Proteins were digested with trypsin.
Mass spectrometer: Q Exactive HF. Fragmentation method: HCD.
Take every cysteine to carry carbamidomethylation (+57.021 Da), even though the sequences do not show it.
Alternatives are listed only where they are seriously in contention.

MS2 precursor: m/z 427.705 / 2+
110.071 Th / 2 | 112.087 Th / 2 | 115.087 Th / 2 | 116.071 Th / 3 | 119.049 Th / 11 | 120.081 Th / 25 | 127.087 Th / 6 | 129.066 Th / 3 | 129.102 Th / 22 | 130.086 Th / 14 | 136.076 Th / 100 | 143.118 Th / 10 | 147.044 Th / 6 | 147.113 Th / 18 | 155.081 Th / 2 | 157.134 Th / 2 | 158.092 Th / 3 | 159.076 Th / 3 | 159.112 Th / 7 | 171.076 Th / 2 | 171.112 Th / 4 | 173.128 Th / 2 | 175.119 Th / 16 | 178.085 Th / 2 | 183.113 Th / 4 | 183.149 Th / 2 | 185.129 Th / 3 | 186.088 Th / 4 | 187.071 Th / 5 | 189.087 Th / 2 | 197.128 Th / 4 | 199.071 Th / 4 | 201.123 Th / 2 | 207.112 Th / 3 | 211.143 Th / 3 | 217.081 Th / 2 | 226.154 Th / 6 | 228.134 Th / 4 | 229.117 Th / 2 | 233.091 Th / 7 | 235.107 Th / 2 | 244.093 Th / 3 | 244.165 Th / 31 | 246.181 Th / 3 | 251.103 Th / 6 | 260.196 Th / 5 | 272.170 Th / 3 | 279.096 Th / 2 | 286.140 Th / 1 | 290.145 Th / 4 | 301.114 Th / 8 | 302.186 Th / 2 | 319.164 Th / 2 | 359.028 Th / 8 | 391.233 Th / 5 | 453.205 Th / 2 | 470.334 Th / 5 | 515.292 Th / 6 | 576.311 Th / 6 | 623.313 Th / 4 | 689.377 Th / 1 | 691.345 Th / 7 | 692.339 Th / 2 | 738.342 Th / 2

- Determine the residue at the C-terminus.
  K = lysine.

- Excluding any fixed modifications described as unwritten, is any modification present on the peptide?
  Nope.

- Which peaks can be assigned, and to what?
  F immonium 120.08, y1-H2O 129.10, y1-NH3 130.09, Y immonium 136.08, y1 147.11, AN-CO internal 158.09, DA-CO internal 159.08, AN internal 186.09, DA internal 187.07, y2-H2O 226.15, y2 244.17, a2 251.10, b2 279.10, DAN internal 301.11, y3 391.23, y5 576.31, y6 691.35

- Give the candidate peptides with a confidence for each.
    YDANFPK (99%)

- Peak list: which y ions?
  y1, y2, y3, y5 and y6.